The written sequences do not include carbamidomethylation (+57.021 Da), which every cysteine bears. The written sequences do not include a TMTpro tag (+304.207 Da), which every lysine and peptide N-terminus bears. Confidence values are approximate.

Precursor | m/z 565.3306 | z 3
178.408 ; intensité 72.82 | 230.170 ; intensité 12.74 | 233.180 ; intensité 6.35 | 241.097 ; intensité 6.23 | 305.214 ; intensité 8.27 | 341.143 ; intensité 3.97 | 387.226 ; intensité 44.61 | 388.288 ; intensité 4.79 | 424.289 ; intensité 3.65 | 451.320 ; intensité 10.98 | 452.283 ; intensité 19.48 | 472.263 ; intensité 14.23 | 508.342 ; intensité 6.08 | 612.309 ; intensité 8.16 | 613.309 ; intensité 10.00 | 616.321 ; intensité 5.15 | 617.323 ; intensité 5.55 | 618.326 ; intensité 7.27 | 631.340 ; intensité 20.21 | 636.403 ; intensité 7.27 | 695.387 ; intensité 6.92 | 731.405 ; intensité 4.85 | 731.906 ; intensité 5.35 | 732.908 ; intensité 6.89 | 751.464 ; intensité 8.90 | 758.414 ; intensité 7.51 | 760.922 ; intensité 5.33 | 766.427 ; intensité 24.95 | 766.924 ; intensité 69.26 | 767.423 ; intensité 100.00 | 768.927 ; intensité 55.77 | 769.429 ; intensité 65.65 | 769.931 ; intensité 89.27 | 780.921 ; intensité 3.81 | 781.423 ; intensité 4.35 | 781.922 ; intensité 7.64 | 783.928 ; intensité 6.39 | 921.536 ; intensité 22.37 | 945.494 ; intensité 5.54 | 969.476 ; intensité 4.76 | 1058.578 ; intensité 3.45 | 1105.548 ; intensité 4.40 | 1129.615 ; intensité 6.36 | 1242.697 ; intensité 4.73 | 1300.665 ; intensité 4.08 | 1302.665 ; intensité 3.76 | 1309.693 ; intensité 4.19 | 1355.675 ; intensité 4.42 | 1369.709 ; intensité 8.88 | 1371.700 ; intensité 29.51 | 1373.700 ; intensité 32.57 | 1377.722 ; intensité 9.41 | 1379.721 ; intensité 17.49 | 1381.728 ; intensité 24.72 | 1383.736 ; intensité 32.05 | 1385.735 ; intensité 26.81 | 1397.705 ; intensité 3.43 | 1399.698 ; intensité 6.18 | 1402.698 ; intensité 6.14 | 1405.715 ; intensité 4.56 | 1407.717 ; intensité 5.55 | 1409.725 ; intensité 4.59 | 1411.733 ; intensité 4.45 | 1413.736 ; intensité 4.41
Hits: {"FLALGDSGVGK with a sodium ion in place of a proton (+21.982 Da) (unlocalised)": "low"}
Fragment annotation: 305.214 whole tag, 424.289 a1, 451.320 y1, 452.283 b1, 508.342 y2, 636.403 b3, 751.464 y5, 945.494 y7, 1058.578 y8, 1129.615 y9, 1242.697 y10

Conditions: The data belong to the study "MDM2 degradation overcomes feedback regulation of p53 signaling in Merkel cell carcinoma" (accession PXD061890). Sampled organism(s): Homo sapiens. Cells lysed in 8 M urea/EPPS, reduced (TCEP), alkylated (iodoacetamide), methanol-chloroform precipitated, trypsin digested, TMT labelled and fractionated; analysed on Orbitrap Fusion Lumos. The peptides come from proteins digested with trypsin. Precursors were fragmented using HCD; instrument: Orbitrap Fusion Lumos.